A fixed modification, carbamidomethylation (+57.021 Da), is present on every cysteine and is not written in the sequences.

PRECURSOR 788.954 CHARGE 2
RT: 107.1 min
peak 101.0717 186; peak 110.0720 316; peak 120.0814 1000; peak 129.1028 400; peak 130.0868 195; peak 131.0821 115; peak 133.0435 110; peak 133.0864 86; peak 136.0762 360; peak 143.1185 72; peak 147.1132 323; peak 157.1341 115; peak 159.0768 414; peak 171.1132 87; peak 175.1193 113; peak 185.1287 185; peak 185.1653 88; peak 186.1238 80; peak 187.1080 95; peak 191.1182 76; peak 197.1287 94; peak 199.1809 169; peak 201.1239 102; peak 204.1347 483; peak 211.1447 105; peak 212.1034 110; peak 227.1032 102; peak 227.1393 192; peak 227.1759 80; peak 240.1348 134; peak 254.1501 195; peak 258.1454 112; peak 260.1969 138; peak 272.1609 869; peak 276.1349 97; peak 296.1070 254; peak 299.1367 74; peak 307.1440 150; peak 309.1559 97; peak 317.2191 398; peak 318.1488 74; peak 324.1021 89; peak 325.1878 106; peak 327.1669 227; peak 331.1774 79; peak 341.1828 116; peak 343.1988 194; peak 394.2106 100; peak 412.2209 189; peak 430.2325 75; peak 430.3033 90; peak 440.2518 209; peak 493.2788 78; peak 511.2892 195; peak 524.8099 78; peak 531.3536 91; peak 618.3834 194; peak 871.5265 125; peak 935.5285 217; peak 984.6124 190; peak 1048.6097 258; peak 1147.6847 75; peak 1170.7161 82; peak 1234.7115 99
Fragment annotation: 147.1132 = y1 +K; 204.1347 = y2 +G; 317.2191 = y3 +L; 430.3033 = y4 +I; 531.3536 = y5 +T; 618.3834 = y6 +S; 935.5285 = y9 +M[Oxidation]GL; 1048.6097 = y10 +I; 524.8099 = y10^2+; 1147.6847 = y11 +V; 1234.7115 = y12 +S; 159.0768 = b2 +SA; 272.1609 = b3 +L; 343.1988 = b4 +A; 430.2325 = b5 +S; 129.1028 = y1-H2O; 130.0868 = y1-NH3; 186.1238 = y2-H2O; 187.1080 = y2-NH3; 871.5265 = y9-CH4SO; 984.6124 = y10-CH4SO; 1170.7161 = y12-CH4SO; 254.1501 = b3-H2O; 325.1878 = b4-H2O; 412.2209 = b5-H2O; 511.2892 = b6-H2O; 131.0821 = a2; 143.1185 = GL-CO internal; 157.1341 = AL-CO internal; 171.1132 = GL internal; 185.1287 = AL internal; 199.1809 = IL-CO internal; 201.1239 = LS internal; 227.1759 = IL internal; 240.1348 = ASV-H2O internal; 258.1454 = ASV internal; 318.1488 = IM[Oxidation]G internal
Likeliest peptide: SALASVIM[Oxidation]GLSTILGK
Confidence in the match: 99%
Mods: oxidation on M8
Formula: C69H125N17O22S
Calculated mass: 1575.8906 Da
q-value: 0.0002
Taxon: Homo sapiens
Neutral mass: 1575.893 Da

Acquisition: Species of origin: Homo sapiens. Experimental condition: strain: U2OS; material: cells; treatment: MG132 (proteasome inhibitor); dose: 10 µM; time: 4 h; medium: DMEM with 10% fetal bovine serum; extract: diGly (K-ε-GG) antibody enrichment; fraction: pool P1. Cleaved with trypsin. Note that the data were acquired on Q Exactive with HCD fragmentation.